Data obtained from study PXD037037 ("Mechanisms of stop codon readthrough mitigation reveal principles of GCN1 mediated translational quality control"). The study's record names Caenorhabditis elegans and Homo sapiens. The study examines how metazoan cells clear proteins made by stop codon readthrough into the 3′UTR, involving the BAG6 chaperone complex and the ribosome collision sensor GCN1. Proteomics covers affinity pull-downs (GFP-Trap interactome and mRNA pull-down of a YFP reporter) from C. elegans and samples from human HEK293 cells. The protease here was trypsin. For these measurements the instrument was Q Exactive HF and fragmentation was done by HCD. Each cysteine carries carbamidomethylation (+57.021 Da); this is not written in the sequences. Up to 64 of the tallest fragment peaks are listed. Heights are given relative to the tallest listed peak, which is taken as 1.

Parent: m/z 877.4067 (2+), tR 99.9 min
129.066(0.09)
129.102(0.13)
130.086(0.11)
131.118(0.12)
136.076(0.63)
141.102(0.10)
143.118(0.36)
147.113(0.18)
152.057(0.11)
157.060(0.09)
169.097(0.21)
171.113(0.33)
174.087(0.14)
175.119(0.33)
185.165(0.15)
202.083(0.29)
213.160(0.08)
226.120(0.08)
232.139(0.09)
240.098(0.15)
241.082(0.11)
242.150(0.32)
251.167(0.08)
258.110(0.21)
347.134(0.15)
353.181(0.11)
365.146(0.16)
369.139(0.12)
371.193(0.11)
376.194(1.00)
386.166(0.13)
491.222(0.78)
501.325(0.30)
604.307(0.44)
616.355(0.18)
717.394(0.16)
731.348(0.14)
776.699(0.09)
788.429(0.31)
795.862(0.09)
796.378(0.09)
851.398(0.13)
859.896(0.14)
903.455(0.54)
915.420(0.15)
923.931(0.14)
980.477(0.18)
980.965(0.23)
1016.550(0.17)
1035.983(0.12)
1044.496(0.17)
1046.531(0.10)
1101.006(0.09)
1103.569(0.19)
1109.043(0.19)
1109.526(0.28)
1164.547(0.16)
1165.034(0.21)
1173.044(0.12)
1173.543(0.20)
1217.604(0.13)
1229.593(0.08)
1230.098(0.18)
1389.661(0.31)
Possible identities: {"NSYGDNSIDAIIN[Deamidated]GGSR": "99%"}
PTMs: deamidation on N13 | Chemical formula: C71H112N22O30 | Monoisotopic mass: 1752.7915 Da | Explained intensity: 44% | Backbone bonds with an ion: 12 of 16 | Protein: Rootletin-like coiled-coil domain-containing protein (lfi-1, A0A5E4LWV7) | Neutral mass: 1752.799 Da | Order not fixed by the main ion series: N1-S2, G4-D5, G14-S16
Labelled peaks: immonium Y = 136.076, a2 = 174.087, y1 = 175.119, b2 = 202.083, b3-18 = 347.134, b3 = 365.146, y4 = 376.194, y5 = 491.222, y6 = 604.307, y7 = 717.394, y8 = 788.429, y9 = 903.455, y10 = 1016.550, y11 = 1103.569, y12 = 1217.604, y14 = 1389.661